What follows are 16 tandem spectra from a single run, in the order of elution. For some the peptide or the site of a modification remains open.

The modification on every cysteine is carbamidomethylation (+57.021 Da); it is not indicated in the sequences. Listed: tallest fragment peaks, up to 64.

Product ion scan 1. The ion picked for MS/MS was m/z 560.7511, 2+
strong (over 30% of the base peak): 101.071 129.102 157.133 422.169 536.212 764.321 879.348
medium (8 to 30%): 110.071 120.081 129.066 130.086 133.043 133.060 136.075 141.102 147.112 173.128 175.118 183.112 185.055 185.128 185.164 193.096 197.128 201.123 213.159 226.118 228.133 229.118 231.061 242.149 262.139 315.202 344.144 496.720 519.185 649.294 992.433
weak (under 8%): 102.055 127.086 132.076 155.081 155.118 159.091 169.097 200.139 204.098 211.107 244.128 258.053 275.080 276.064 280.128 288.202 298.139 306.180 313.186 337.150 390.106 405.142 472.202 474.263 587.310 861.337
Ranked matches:
1) GAIDDLNCDK [0.99]
Molecular formula: C44H73N13O19S
Calculated mass: 1119.4866 Da
Bond coverage: 8 of 9
Source protein: Bm7467, isoform a (Bm7467, A0A0K0JSJ6)
Position in protein: 233-242
Observed mass: 1119.488 Da
Matched peaks: a2 at 101.07, b2 at 129.07, y1-H2O at 129.10, y1-NH3 at 130.09, immonium C(cam) at 133.04, y1 at 147.11, internal-AI-CO at 157.13, internal-AI at 185.13, internal-LN-CO at 200.14, internal-ID-CO at 201.12, internal-LN at 228.13, internal-ID at 229.12, internal-DD at 231.06, b3 at 242.15, y2-H2O at 244.13, y2 at 262.14, internal-NC at 275.08, internal-CD at 276.06, internal-IDD at 344.14, internal-NCD at 390.11, y3-NH3 at 405.14, y3 at 422.17, b5 at 472.20, y8++ at 496.72, y4-NH3 at 519.19, y4 at 536.21, y5 at 649.29, y6 at 764.32, y7-H2O at 861.34, y7 at 879.35, y8 at 992.43

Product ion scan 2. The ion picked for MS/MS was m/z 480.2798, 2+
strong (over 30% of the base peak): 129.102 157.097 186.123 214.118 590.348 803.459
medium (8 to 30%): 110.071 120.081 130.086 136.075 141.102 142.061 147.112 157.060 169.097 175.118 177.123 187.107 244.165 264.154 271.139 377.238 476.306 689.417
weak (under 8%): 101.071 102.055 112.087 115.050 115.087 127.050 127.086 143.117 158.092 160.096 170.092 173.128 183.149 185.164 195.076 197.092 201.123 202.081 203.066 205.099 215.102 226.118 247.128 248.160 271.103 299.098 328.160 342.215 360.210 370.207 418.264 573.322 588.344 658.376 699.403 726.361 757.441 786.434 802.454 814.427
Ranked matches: unknown
Observed mass: 958.545 Da

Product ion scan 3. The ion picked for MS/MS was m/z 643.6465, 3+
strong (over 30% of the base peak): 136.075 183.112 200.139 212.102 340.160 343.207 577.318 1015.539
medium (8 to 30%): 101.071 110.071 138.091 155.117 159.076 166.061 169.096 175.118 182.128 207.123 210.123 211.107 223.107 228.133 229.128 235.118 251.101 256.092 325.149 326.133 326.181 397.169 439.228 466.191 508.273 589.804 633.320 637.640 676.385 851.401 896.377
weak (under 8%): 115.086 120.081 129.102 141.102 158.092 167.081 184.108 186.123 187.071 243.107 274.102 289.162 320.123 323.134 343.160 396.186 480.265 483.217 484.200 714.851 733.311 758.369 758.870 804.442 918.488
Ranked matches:
1) QVDASYSYPNQVPHPAR [0.99]
Molecular formula: C85H125N25O27
Calculated mass: 1927.9177 Da
Bond coverage: 14 of 16
Source protein: BMA-HSP-110 (bma-hsp-110, A0A0K0IYH1)
Position in protein: 443-459
Observed mass: 1927.918 Da
Matched peaks: a1 at 101.07, immonium H at 110.07, immonium Y at 136.08, internal-PA-CO at 141.10, y1-NH3 at 158.09, internal-AS at 159.08, internal-PA at 169.10, y1 at 175.12, internal-PN-CO at 184.11, internal-DA at 187.07, a2 at 200.14, internal-PH-CO at 207.12, b2-H2O at 210.12, b2-NH3 at 211.11, internal-PN at 212.10, internal-SY-CO at 223.11, b2 at 228.13, y2-NH3 at 229.13, internal-PH at 235.12, internal-NQ at 243.11, internal-SY at 251.10, internal-DAS-H2O at 256.09, internal-DAS at 274.10, y5++ at 289.16, b3-H2O at 325.15, b3-NH3 at 326.13, y3-NH3 at 326.18, internal-PNQ at 340.16, b3 at 343.16, y3 at 343.21, b4-H2O at 396.19, b4-NH3 at 397.17, internal-PNQV at 439.23, y4 at 480.27, b5-H2O at 483.22, b5-NH3 at 484.20, y9++ at 508.27, y5 at 577.32, y10++ at 589.80, y11++ at 633.32, precursor-H2O+++ at 637.64, y6 at 676.39, y12++ at 714.85, b7-H2O at 733.31, y13++ at 758.37, y13++ iso1 at 758.87, y7 at 804.44, y15++ at 851.40, b8-H2O at 896.38, y8 at 918.49, y9 at 1015.54

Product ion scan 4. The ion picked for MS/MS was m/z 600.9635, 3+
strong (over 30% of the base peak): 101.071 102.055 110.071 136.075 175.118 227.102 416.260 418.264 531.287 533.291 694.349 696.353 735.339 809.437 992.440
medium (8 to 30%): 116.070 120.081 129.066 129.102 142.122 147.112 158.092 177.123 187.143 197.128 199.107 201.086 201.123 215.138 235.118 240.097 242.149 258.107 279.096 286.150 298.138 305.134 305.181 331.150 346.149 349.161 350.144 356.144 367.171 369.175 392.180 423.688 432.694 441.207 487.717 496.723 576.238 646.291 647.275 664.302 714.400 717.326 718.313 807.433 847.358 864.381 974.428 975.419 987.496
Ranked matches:
1) QTHPEAAEQIYDLQR via the M+2 peak [0.99]
Molecular formula: C77H119N23O27
Calculated mass: 1797.8646 Da
Bond coverage: 9 of 14
Source protein: BMA-SPC-1 (Bma-spc-1, A0A0H5S2L4)
Position in protein: 1261-1275
Observed mass: 1799.869 Da (M+2 peak)
Matched peaks: a1 at 101.07, immonium E at 102.06, immonium H at 110.07, immonium Y at 136.08, y1-NH3 at 158.09, y1 at 175.12, internal-PE-CO at 199.11, internal-EA at 201.09, internal-PE at 227.10, internal-HP at 235.12, internal-EQ-H2O at 240.10, internal-QI at 242.15, internal-EQ at 258.11, internal-YD at 279.10, y2-NH3 at 286.15, internal-PEA at 298.14, b3-H2O at 349.16, b3-NH3 at 350.14, b3 at 367.17, internal-PEAA at 369.18, internal-IYD at 392.18, y3 at 416.26, b8-H2O++ at 423.69, b8++ at 432.69, b9-H2O++ at 487.72, b9++ at 496.72, y4 at 531.29, b5-NH3 at 576.24, b6-H2O at 646.29, b6-NH3 at 647.28, b6 at 664.30, y5 at 694.35, b7-H2O at 717.33, b7-NH3 at 718.31, b7 at 735.34, y6 at 807.43, b8-NH3 at 847.36, b8 at 864.38, b9-H2O at 974.43, b9-NH3 at 975.42, b9 at 992.44

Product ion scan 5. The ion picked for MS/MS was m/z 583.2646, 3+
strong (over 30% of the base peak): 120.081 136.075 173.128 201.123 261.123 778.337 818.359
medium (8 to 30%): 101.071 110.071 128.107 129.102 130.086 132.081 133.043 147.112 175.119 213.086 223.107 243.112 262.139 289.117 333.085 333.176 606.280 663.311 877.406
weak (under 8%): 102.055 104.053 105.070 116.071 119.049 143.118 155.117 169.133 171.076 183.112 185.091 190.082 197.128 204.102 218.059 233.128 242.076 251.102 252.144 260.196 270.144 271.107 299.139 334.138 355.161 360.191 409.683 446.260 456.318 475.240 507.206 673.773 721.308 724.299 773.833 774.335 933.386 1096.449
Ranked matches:
1) TVVTSYYDPDMYHR via the M+1 peak [0.99]
Molecular formula: C78H111N19O25S
Calculated mass: 1745.7719 Da
Bond coverage: 10 of 13
Source protein: Splicing factor U2AF subunit (bma-uaf-1, A0A0J9Y9I9)
Position in protein: 486-499
Observed mass: 1746.772 Da (M+1 peak)
Matched peaks: immonium M at 104.05, immonium H at 110.07, immonium Y at 136.08, a2 at 173.13, y1 at 175.12, b2-H2O at 183.11, internal-DP-CO at 185.09, b2 at 201.12, internal-DP at 213.09, internal-SY-CO at 223.11, internal-SY at 251.10, y6++ at 409.68, y3 at 475.24, y4 at 606.28, y10++ at 673.77, y5 at 721.31, y11++ at 724.30, y12++ at 773.83, y12++ iso1 at 774.34, y6 at 818.36, y7 at 933.39, y8 at 1096.45

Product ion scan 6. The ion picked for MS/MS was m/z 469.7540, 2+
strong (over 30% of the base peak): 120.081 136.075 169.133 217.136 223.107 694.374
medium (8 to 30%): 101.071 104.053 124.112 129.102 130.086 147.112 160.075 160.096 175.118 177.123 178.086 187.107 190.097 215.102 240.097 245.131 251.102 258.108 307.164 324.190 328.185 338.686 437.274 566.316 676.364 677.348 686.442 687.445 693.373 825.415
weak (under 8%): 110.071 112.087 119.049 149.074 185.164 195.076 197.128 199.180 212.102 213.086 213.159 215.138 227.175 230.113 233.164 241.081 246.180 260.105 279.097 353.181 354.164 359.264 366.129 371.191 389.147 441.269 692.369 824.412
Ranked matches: none found
Observed mass: 937.493 Da

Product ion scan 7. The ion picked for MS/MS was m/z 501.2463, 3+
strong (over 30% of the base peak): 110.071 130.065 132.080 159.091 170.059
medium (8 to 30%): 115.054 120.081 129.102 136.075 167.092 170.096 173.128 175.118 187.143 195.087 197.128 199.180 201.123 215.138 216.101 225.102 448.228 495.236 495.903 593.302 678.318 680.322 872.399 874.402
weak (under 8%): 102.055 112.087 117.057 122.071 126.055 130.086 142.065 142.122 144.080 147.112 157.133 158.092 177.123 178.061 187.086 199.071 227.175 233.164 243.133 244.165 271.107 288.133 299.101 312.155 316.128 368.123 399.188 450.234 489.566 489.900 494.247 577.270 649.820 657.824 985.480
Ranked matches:
1) WESLLGHTEWSR via the M+1 peak [0.98]
Molecular formula: C68H97N19O20
Calculated mass: 1499.7157 Da
Bond coverage: 8 of 11
Source protein: BMA-PAT-2 (bma-pat-2.1, A0A0I9R2P5)
Position in protein: 260-271
Observed mass: 1500.717 Da (M+1 peak)
Matched peaks: immonium E at 102.06, immonium H at 110.07, immonium R-NH3 at 112.09, y1-NH3 at 158.09, immonium W at 159.09, y1 at 175.12, a2 at 288.13, b2 at 316.13, y6-H2O++ at 399.19, y3 at 448.23, precursor-NH3+++ at 495.24, y4 at 577.27, y10++ at 593.30, y11++ at 657.82, y5 at 678.32, y7 at 872.40, y8 at 985.48

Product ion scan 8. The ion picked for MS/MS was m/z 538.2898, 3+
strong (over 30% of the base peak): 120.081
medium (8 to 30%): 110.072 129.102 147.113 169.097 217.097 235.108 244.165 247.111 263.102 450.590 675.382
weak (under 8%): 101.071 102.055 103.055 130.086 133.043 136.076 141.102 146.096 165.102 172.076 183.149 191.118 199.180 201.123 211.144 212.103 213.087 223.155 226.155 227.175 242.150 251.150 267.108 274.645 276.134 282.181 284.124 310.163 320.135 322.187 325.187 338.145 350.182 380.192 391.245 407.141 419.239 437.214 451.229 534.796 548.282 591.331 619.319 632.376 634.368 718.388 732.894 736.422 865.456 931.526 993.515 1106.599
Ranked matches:
1) FDPALHEAVFQIPK via the M+1 peak [0.99]
Molecular formula: C77H114N18O20
Calculated mass: 1610.8457 Da
Bond coverage: 8 of 13
Source protein: GrpE protein homolog (Bm2566, A0A0H5S2D7)
Position in protein: 210-223
Observed mass: 1611.848 Da (M+1 peak)
Matched peaks: immonium Q at 101.07, immonium E at 102.06, immonium H at 110.07, immonium F at 120.08, y1-H2O at 129.10, y1-NH3 at 130.09, internal-PA-CO at 141.10, y1 at 147.11, internal-PA at 169.10, internal-IP-CO at 183.15, internal-IP at 211.14, internal-DP at 213.09, internal-LH-CO at 223.16, y2-H2O at 226.16, a2 at 235.11, internal-QI at 242.15, y2 at 244.17, internal-LH at 251.15, b2 at 263.10, internal-HE at 267.11, internal-FQ at 276.13, internal-PAL at 282.18, internal-DPA at 284.12, internal-HEA-H2O at 320.14, internal-ALH at 322.19, internal-HEA at 338.15, internal-LHE at 380.19, internal-PALH at 419.24, internal-HEAV at 437.21, y12+++ at 450.59, internal-ALHE at 451.23, y9++ at 534.80, internal-PALHE at 548.28, y10++ at 591.33, internal-PALHEA at 619.32, y5 at 632.38, y12++ at 675.38, y13++ at 732.89, y8 at 931.53

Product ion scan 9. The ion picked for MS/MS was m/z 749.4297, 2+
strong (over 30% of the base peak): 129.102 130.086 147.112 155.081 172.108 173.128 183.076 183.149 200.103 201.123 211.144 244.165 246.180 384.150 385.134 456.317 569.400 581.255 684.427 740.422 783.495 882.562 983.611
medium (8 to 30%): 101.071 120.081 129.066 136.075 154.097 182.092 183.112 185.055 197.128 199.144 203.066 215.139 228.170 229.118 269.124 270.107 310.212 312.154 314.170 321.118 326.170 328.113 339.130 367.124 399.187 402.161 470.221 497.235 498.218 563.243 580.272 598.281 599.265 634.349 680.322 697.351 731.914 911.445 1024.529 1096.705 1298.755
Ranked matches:
1) QASDLTVVDLPLVK [0.99]
Molecular formula: C67H116N16O22
Calculated mass: 1496.8450 Da
Bond coverage: 10 of 13
Source protein: Adenosine 5'-monophosphoramidase HINT3 (bma-hint-3, A0A0I9N5X2)
Position in protein: 52-65
Observed mass: 1496.845 Da
Matched peaks: a1 at 101.07, y1-H2O at 129.10, y1-NH3 at 130.09, y1 at 147.11, a2 at 172.11, internal-TV-CO at 173.13, b2-H2O at 182.09, b2-NH3 at 183.08, internal-TV-H2O at 183.11, internal-LP-CO at 183.15, internal-SD-H2O at 185.06, internal-LT-H2O at 197.13, internal-VV at 199.14, b2 at 200.10, internal-TV at 201.12, internal-SD at 203.07, internal-LP at 211.14, internal-LT at 215.14, y2-H2O at 228.17, internal-DL at 229.12, y2 at 246.18, b3-H2O at 269.12, b3-NH3 at 270.11, internal-PLV at 310.21, internal-VVD at 314.17, internal-DLP at 326.17, b4-H2O at 384.15, b4-NH3 at 385.13, b4 at 402.16, y4 at 456.32, b5-H2O at 497.24, b5-NH3 at 498.22, y5 at 569.40, b6-H2O at 598.28, b6-NH3 at 599.27, y6 at 684.43, b7-H2O at 697.35, precursor-H2O++ at 740.42, y7 at 783.50, y8 at 882.56, b9-H2O at 911.45, y9 at 983.61, b10-H2O at 1024.53, y12 at 1298.76

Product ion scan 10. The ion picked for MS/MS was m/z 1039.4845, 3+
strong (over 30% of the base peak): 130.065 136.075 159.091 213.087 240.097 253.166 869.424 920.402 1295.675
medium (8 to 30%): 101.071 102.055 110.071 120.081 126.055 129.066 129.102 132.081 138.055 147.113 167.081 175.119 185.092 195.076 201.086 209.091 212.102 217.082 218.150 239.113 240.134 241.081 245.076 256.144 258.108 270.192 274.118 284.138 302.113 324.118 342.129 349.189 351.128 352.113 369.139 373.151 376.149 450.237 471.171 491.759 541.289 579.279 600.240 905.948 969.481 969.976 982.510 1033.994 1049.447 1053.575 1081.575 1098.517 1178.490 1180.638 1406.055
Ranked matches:
1) LRPWNSDLVVDWAEQQEEPDEETMAK via the M+1 peak [0.99]
Molecular formula: C135H203N35O48S
Calculated mass: 3114.4240 Da
Bond coverage: 14 of 25
Source protein: BMA-HRP-2, isoform a (Bma-hrp-2, A0A0I9NB42)
Position in protein: 444-469
Observed mass: 3115.432 Da (M+1 peak)
Matched peaks: immonium Q at 101.07, immonium E at 102.06, y1-H2O at 129.10, y1 at 147.11, immonium W at 159.09, b3-H2O++ at 175.12, internal-PD-CO at 185.09, internal-AE at 201.09, internal-PD at 213.09, internal-DE-CO at 217.08, y2 at 218.15, internal-EQ-H2O at 240.10, internal-DE at 245.08, b2-NH3 at 253.17, internal-PW-CO at 256.14, internal-EQ at 258.11, b2 at 270.19, internal-DW-CO at 274.12, internal-PW at 284.14, internal-DW at 302.11, internal-EPD-H2O at 324.12, internal-EPD at 342.13, y3 at 349.19, internal-DWA at 373.15, y4 at 450.24, internal-EEPD at 471.17, b8++ at 491.76, b9++ at 541.29, y5 at 579.28, internal-PWNSD at 600.24, b7 at 869.42, y8 at 920.40, b16++ at 969.48, b16++ iso1 at 969.98, b8 at 982.51, b17++ at 1033.99, y9 at 1049.45, a9 at 1053.58, b9 at 1081.58, b18++ at 1098.52, y10 at 1178.49, b10 at 1180.64, b11 at 1295.68

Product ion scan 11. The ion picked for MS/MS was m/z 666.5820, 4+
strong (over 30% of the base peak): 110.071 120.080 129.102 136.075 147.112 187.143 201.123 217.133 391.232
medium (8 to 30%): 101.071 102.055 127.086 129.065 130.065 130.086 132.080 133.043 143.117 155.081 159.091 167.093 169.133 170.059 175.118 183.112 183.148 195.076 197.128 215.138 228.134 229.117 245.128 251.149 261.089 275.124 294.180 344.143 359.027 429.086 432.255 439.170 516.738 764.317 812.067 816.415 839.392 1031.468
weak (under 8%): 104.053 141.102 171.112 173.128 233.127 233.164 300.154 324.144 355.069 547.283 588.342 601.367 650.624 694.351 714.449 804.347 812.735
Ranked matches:
1) VEDWHHINPGPPTTHDDIPIPFK via the M+1 peak [0.90]
Molecular formula: C123H176N32O35
Calculated mass: 2661.2976 Da
Bond coverage: 9 of 22
Source protein: BMA-WAH-1 (bma-wah-1, A0A0K0JQ16)
Position in protein: 59-81
Observed mass: 2662.299 Da (M+1 peak)
Matched peaks: immonium E at 102.06, immonium H at 110.07, immonium F at 120.08, internal-PG-CO at 127.09, y1-H2O at 129.10, y1-NH3 at 130.09, y1 at 147.11, internal-PG at 155.08, immonium W at 159.09, a2 at 201.12, internal-PF-CO at 217.13, internal-IN at 228.13, b2 at 229.12, internal-PF at 245.13, internal-HI at 251.15, internal-HH at 275.12, y2 at 294.18, internal-PTT at 300.15, internal-WH at 324.14, b3 at 344.14, y3 at 391.23, internal-DWH at 439.17, y5 at 601.37, y6 at 714.45, b6 at 804.35, y21+++ at 812.07, y15++ at 816.42, b22+++ at 839.39, b8 at 1031.47

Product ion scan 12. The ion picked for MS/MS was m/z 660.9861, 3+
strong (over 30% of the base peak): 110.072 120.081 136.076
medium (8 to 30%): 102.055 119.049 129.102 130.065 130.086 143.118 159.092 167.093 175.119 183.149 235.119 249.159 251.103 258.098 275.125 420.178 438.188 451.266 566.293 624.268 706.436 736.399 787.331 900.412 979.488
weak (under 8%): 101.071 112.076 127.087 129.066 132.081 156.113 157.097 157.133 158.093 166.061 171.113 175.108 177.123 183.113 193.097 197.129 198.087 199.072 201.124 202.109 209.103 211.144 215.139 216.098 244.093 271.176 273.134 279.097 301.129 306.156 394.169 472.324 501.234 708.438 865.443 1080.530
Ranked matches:
1) HHYWYLTNEGIDYLR via the M+1 peak [0.99]
Molecular formula: C93H126N24O25
Calculated mass: 1978.9326 Da
Bond coverage: 11 of 14
Source protein: 40S ribosomal protein S10, putative (bma-rps-10, A0A0K0J8D0)
Position in protein: 64-78
Observed mass: 1979.936 Da (M+1 peak)
Matched peaks: immonium E at 102.06, immonium H at 110.07, immonium Y at 136.08, internal-GI-CO at 143.12, y1-NH3 at 158.09, immonium W at 159.09, internal-GI at 171.11, y1 at 175.12, internal-LT-H2O at 197.13, internal-TN-H2O at 198.09, internal-LT at 215.14, internal-TN at 216.10, internal-NE at 244.09, internal-DY-CO at 251.10, y2-NH3 at 271.18, internal-HY-CO at 273.13, b2 at 275.13, internal-DY at 279.10, internal-HY at 301.13, b5++ at 394.17, b3-H2O at 420.18, b3 at 438.19, y3 at 451.27, b7++ at 501.23, y4 at 566.29, b4 at 624.27, y6 at 736.40, b5 at 787.33, y7 at 865.44, b6 at 900.41, y8 at 979.49, y9 at 1080.53

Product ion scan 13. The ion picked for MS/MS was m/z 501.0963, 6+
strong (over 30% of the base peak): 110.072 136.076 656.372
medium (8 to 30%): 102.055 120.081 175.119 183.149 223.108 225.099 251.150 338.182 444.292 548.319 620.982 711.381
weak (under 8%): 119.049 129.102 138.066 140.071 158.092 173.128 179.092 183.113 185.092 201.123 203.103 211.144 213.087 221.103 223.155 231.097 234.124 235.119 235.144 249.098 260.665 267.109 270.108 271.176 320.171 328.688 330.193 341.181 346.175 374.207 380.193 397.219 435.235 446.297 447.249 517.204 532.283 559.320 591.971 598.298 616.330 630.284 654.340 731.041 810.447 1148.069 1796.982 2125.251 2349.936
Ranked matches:
1) LSHPIYVTEVSYEHLHSTLHPDGVLR via the M+2 peak [0.99]
Molecular formula: C136H207N37O40
Calculated mass: 2998.5301 Da
Bond coverage: 14 of 25
Source protein: BMA-UNC-84 (Bma-unc-84, A0A0K0JE69)
Position in protein: 1041-1066
Observed mass: 3000.534 Da (M+2 peak)
Matched peaks: immonium E at 102.06, immonium H at 110.07, immonium Y at 136.08, y1-NH3 at 158.09, a2 at 173.13, y1 at 175.12, b2-H2O at 183.11, internal-PI-CO at 183.15, internal-PD-CO at 185.09, b2 at 201.12, internal-TE-CO at 203.10, internal-PI at 211.14, internal-PD at 213.09, internal-HL-CO at 223.16, internal-SH at 225.10, internal-TE at 231.10, internal-HP at 235.12, internal-EH-H2O at 249.10, internal-HL at 251.15, internal-EH at 267.11, internal-PDG at 270.11, y2-NH3 at 271.18, b3-H2O at 320.17, y6++ at 328.69, b3 at 338.18, internal-PIY at 374.21, internal-EHL at 380.19, y7++ at 397.22, b4 at 435.24, y4 at 444.29, b8-H2O++ at 447.25, internal-SYEH at 517.20, b5 at 548.32, y5 at 559.32, y15+++ at 591.97, y11++ at 616.33, y16+++ at 620.98, y6 at 656.37, b6 at 711.38, b7 at 810.45

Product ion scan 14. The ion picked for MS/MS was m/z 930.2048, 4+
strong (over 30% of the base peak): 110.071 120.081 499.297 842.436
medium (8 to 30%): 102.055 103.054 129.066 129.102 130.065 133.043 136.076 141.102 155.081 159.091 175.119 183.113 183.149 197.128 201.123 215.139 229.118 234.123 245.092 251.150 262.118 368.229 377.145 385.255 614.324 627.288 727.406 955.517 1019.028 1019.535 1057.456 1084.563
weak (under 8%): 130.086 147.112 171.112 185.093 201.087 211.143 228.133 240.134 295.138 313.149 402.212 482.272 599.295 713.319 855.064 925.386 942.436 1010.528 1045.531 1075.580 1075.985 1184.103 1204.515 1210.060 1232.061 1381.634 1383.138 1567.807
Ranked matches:
1) NFDIHWNEFFGCIQSVRPSQVAELDLDNPIR via the M+1 peak [0.99]
Molecular formula: C166H246N46O50S
Calculated mass: 3715.7842 Da
Bond coverage: 16 of 30
Source protein: BMA-LAM-3 (bma-lam-3, A0A0I9N666)
Position in protein: 2597-2627
Observed mass: 3716.790 Da (M+1 peak)
Matched peaks: immonium E at 102.06, immonium H at 110.07, immonium F at 120.08, immonium C(cam) at 133.04, immonium W at 159.09, internal-VA at 171.11, y1 at 175.12, internal-PI-CO at 183.15, internal-PS at 185.09, internal-AE at 201.09, internal-DI-CO at 201.12, internal-PI at 211.14, internal-QV at 228.13, internal-DI at 229.12, a2 at 234.12, b2-NH3 at 245.09, internal-IH at 251.15, b2 at 262.12, internal-PSQ-H2O at 295.14, internal-PSQ at 313.15, y3-NH3 at 368.23, b3 at 377.15, y3 at 385.26, y4-NH3 at 482.27, y4 at 499.30, a5 at 599.30, y5 at 614.32, b5 at 627.29, y6 at 727.41, y7 at 842.44, y8 at 955.52, y18-NH3++ at 1010.53, y18++ at 1019.03, y18++ iso1 at 1019.54, y19++ at 1075.58, b17++ at 1075.99, y9 at 1084.56, y21++ at 1184.10, b20++ at 1232.06, b23++ at 1381.63

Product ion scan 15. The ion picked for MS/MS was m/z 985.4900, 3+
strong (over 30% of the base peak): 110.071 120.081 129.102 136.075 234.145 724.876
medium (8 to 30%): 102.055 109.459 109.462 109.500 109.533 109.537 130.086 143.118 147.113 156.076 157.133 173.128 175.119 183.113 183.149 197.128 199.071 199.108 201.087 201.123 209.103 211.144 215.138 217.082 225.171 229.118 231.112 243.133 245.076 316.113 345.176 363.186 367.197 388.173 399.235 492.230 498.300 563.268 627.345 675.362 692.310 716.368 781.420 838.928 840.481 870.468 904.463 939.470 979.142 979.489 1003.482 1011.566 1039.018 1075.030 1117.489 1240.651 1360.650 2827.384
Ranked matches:
1) RLEVEKDELQHALDEAEAALEAEESK via the M+2 peak [0.99]
Molecular formula: C124H202N34O49
Calculated mass: 2951.4360 Da
Bond coverage: 15 of 25
Observed mass: 2953.448 Da (M+2 peak)
Matched peaks: immonium E at 102.06, immonium H at 110.07, y1-H2O at 129.10, y1-NH3 at 130.09, y1 at 147.11, y2 at 234.15, internal-DEA at 316.11, y3-H2O at 345.18, y3 at 363.19, b3 at 399.24, y4 at 492.23, b4 at 498.30, y5 at 563.27, b5 at 627.35, y6 at 692.31, b12-NH3++ at 716.37, b12++ at 724.88, b13++ at 781.42, b14++ at 838.93, b7 at 870.47, precursor-NH3+++ at 979.14, b18++ at 1039.02, b10 at 1240.65

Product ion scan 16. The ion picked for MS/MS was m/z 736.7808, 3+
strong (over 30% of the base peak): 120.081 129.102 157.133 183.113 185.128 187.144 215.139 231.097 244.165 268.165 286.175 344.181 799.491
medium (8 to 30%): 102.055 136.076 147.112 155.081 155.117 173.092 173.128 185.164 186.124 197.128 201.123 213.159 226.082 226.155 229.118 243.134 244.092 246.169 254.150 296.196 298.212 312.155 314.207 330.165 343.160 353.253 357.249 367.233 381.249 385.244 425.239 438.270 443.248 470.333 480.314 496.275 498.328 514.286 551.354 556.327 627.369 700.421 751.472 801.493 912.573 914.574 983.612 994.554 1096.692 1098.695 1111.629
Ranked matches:
1) IATIVATVENVLAIVTEIIPK via the M+1 peak [0.99]
Molecular formula: C102H179N23O30
Calculated mass: 2206.3188 Da
Bond coverage: 12 of 20
Source protein: Bm3607, isoform b (bma-hrpk-1.2, A0A0K0JB12)
Position in protein: 83-103
Observed mass: 2207.321 Da (M+1 peak)
Matched peaks: immonium E at 102.06, y1-H2O at 129.10, y1 at 147.11, internal-AT-H2O at 155.08, a2 at 157.13, internal-AT at 173.09, internal-TV-CO at 173.13, internal-TV-H2O at 183.11, b2 at 185.13, internal-IV-CO at 185.16, internal-TI-CO at 187.14, internal-TI-H2O at 197.13, internal-TV at 201.12, internal-IV at 213.16, internal-TI at 215.14, internal-EN-H2O at 226.08, y2-H2O at 226.16, internal-VE at 229.12, internal-TE at 231.10, internal-EI at 243.13, internal-EN at 244.09, y2 at 244.17, b3-H2O at 268.17, b3 at 286.18, internal-TIV-H2O at 296.20, internal-LAI at 298.21, internal-TVE-H2O at 312.16, internal-TIV at 314.21, internal-TVE at 330.17, internal-VEN at 343.16, internal-TEI at 344.18, y3 at 357.25, b4-H2O at 381.25, internal-ATIV at 385.24, internal-IVTE at 443.25, y4 at 470.33, b5-H2O at 480.31, b5 at 498.33, b6-H2O at 551.35, y6 at 700.42, b8-H2O at 751.47, y7 at 799.49, y8 at 912.57, y9 at 983.61, b10-H2O at 994.55, y10 at 1096.69, b11 at 1111.63

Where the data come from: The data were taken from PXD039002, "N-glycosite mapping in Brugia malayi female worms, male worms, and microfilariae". The sample originates from Brugia malayi. Conditions of this sample: material: microfilariae; time: microfilariae; treatment: PNGase F deglycosylation in 18O water; extract: total tryptic peptides (no enrichment). For digestion, trypsin was used. Spectra were recorded on Q Exactive using HCD fragmentation.